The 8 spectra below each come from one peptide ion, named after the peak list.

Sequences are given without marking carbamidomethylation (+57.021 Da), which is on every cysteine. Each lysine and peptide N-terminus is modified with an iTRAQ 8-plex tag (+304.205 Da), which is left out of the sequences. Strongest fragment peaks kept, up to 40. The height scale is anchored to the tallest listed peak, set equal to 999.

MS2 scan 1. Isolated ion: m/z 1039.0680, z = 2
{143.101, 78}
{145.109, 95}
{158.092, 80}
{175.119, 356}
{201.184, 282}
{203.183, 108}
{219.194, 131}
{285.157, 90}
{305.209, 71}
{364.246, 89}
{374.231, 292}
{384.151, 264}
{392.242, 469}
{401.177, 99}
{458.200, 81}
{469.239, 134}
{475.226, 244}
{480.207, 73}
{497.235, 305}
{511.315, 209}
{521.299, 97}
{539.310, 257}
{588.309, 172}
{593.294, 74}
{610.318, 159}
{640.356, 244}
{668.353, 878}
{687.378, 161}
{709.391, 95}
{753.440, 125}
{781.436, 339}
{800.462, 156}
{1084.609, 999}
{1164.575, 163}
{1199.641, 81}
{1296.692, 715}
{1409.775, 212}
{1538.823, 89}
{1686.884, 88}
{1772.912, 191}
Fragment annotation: y1 +R (175.12) | y4 +GNE (475.23) | y5 +I (588.31) | y6 +V (687.38) | y7 +I (800.46) | y10 +GNI (1084.61) | y11 +D (1199.64) | y12 +P (1296.69) | y13 +L (1409.78) | y14 +E (1538.82) | b1 +S (392.24) | b2 +F (539.31) | b3 +E (668.35) | b4 +L (781.44) | b8 (1164.58) | y1-NH3 (158.09) | y3-NH3 (401.18) | y4-NH3 (458.20) | b2-H2O (521.30) | a1 (364.25) | a2 (511.32) | a3 (640.36) | a4 (753.44) | internal GNI (285.16) | internal PDGN (384.15) | internal PDGNI (497.24) | internal PDGNII (610.32)
Candidates:
1) SFELPDGNIIVIGNER, 99%

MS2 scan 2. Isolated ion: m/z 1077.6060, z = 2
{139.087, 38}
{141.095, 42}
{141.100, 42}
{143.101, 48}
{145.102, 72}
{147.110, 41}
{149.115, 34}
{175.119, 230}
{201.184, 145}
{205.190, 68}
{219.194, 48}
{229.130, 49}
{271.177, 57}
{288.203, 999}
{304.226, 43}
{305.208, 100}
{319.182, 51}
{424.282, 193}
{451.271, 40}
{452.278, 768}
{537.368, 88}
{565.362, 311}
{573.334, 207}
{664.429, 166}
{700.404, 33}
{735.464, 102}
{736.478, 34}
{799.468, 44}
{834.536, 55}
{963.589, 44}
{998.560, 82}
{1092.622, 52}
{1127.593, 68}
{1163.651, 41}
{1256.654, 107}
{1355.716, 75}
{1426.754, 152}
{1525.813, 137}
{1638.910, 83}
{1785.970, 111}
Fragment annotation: y1 +R (175.12) | y2 +L (288.20) | b1 +F (452.28) | b2 +I (565.36) | b3 +V (664.43) | b4 +A (735.46) | b5 +V (834.54) | b6 +E (963.59) | b7 +E (1092.62) | b8 +A (1163.65) | y2-NH3 (271.18) | y7-CH4SO (799.47) | y9-CH4SO (998.56) | y10-CH4SO (1127.59) | y12-CH4SO (1355.72) | y13-CH4SO (1426.75) | y14-CH4SO (1525.81) | a1 (424.28) | a2 (537.37)
Candidates:
1) FIVAVEEAQVTM(ox)IDLR, 90%

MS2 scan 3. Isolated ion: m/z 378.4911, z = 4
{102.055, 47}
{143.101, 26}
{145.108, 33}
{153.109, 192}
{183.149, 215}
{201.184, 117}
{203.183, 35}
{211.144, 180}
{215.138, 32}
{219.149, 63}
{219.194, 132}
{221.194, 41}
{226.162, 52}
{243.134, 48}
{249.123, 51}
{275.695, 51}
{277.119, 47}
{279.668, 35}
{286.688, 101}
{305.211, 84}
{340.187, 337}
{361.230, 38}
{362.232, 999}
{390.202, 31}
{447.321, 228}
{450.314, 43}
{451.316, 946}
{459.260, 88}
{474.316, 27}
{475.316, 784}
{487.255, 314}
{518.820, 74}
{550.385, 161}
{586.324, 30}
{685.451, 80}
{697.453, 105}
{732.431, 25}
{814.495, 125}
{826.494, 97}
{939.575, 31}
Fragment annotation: y1 +K (451.32) | y1^2 (226.16) | y2 +V (550.39) | y2^2 (275.70) | y3 +F (697.45) | y4 +E (826.49) | y5 +L (939.58) | y6^2 +P (518.82) | b1 +G (362.23) | b2 +I (475.32) | b4 +PL (685.45) | b5 +E (814.50) | a2 (447.32) | internal IP-CO (183.15) | internal IP (211.14) | internal LE-CO (215.14) | internal LE (243.13) | internal EF-CO (249.12) | internal EF (277.12) | internal PLE (340.19) | internal LEF (390.20) | internal PLEF (487.26) | internal PLEFV (586.32) | immonium E (102.06) | intact tag (305.21)
Candidates:
1) GIPLEFVK, 99%

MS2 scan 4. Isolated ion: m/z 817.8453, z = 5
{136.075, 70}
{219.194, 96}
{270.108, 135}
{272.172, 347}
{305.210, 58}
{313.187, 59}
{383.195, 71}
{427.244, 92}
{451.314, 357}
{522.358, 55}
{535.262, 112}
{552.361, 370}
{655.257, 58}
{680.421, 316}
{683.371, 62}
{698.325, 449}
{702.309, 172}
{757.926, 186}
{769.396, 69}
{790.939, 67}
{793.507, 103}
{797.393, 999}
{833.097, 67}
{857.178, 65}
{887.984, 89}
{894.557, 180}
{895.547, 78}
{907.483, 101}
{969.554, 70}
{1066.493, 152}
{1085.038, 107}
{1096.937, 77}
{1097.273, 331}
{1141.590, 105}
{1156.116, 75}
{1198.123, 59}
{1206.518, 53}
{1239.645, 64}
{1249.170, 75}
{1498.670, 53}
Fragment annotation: y1 +K (451.31) | y2 +T (552.36) | y3 +Q (680.42) | y4 +L (793.51) | y5 +T (894.56) | y13^2 (887.98) | y25^3 (1096.94) | b2 +DD (535.26) | b3 +Y (698.33) | b4 +V (797.39) | b7 +PGD (1066.49) | b16^2 (1156.12) | b18-NH3^2 (1239.65) | a4 (769.40) | internal PGD (270.11) | internal PSDPEE (655.26) | immonium Y (136.08) | intact tag (305.21)
Candidates:
1) DDYVPGDLGFDPLGLKPSDPEELITLQTK, 90%

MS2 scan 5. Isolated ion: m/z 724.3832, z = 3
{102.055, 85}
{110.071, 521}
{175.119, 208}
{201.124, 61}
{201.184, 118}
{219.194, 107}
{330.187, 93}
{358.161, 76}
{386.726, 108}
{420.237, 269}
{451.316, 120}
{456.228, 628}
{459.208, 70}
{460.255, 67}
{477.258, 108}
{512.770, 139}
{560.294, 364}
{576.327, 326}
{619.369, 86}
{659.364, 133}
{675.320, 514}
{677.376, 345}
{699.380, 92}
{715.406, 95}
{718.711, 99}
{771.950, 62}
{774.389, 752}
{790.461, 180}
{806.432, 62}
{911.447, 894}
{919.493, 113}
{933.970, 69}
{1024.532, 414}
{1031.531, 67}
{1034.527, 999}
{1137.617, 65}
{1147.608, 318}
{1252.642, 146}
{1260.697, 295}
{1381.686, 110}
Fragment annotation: y1 +R (175.12) | y4 +QWA (560.29) | y5 +D (675.32) | y6 +V (774.39) | y7 +H (911.45) | y7^2 (456.23) | y8 +L (1024.53) | y8^2 (512.77) | y9 +I (1137.62) | y10 +D (1252.64) | y11 +E (1381.69) | b1 +D (420.24) | b2 +G (477.26) | b3 +V (576.33) | b4 +T (677.38) | b5 +L (790.46) | b6 +E (919.49) | b7 +D (1034.53) | b8 +I (1147.61) | b9 +L (1260.70) | b10^2 +H (699.38) | b12^2 +VD (806.43) | b4-H2O (659.36) | p-NH3^3 (718.71) | internal VT (201.12) | internal LED (358.16) | internal TLED (459.21) | immonium E (102.06) | immonium H (110.07)
Candidates:
1) DGVTLEDILHVDQWAR, 99%

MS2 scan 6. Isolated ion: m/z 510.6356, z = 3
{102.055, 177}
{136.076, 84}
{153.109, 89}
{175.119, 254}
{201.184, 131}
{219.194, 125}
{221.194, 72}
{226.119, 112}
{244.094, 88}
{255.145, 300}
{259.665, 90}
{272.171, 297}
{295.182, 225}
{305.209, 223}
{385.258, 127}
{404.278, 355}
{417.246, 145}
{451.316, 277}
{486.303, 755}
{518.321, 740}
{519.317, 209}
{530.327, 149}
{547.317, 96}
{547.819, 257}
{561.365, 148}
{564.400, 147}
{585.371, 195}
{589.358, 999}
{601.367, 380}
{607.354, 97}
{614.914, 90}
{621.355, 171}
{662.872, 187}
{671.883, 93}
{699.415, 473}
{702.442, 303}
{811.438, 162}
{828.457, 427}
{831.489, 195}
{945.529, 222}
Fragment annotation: y1 +R (175.12) | y2 +P (272.17) | y3 +I (385.26) | y4 +T (486.30) | y5 +V (585.37) | y6 +N (699.42) | y7 +E (828.46) | b1 +V (404.28) | b2 +N (518.32) | b3 +A (589.36) | b4 +L (702.44) | b5 +E (831.49) | b6 +N (945.53) | y2-NH3 (255.15) | y7-NH3 (811.44) | a3 (561.37) | internal EN (244.09) | immonium E (102.06)
Candidates:
1) VNALENVTIPR, 99%

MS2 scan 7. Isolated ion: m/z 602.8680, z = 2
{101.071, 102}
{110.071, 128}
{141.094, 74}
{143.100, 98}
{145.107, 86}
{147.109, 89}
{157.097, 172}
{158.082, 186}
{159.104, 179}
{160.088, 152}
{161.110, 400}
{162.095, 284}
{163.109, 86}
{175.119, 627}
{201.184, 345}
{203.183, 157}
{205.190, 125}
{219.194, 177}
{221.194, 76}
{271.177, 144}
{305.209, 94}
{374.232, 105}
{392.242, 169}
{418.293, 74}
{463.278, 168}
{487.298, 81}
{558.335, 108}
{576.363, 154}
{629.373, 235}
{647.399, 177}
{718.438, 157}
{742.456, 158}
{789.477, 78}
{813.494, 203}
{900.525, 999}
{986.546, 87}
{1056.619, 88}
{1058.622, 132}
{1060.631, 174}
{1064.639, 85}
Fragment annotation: y1 +R (175.12) | y4 +AQL (487.30) | y5 +A (558.34) | y6 +A (629.37) | y7 +L (742.46) | y8 +A (813.49) | b1 +S (392.24) | b2 +A (463.28) | b3 +L (576.36) | b4 +A (647.40) | b5 +A (718.44) | b6 +A (789.48) | y2-NH3 (271.18) | immonium Q (101.07)
Candidates:
1) SALAAAQLR, 99%

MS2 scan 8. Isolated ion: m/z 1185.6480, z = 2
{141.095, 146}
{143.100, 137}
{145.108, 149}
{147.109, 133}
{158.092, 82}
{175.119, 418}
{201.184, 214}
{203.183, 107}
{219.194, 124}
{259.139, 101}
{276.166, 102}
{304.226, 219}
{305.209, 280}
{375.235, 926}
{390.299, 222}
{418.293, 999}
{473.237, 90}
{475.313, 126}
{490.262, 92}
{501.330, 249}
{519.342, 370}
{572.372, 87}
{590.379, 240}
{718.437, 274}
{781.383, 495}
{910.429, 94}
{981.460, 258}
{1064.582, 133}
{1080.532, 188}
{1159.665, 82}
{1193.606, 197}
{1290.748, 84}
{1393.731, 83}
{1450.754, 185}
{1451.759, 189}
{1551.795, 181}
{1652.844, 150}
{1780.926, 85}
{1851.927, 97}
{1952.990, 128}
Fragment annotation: y1 +R (175.12) | y2 +T (276.17) | y3 +V (375.24) | y4 +D (490.26) | y7 +GSF (781.38) | y8 +E (910.43) | y9 +A (981.46) | y10 +V (1080.53) | y11 +L (1193.61) | y13 +SI (1393.73) | y14 +G (1450.75) | y15 +T (1551.80) | y16 +T (1652.84) | y17 +Q (1780.93) | y18 +A (1851.93) | y19 +T (1952.99) | b1 +L (418.29) | b2 +T (519.34) | b3 +A (590.38) | b4 +Q (718.44) | b8 (1064.58) | b10 +IL (1290.75) | y1-NH3 (158.09) | y2-NH3 (259.14) | y4-NH3 (473.24) | b2-H2O (501.33) | b3-H2O (572.37) | b9-H2O (1159.67) | a1 (390.30) | intact tag (305.21) | y14+i (1451.76)
Candidates:
1) LTAQTTGSILVAEGSFDVTR, 99%

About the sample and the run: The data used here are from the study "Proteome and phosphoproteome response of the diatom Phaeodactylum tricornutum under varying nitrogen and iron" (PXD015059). Sample: Phaeodactylum tricornutum. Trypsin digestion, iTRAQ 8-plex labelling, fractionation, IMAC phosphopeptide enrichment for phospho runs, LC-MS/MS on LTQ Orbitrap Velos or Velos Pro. Proteolytic enzyme: trypsin. Measured on LTQ Orbitrap Velos.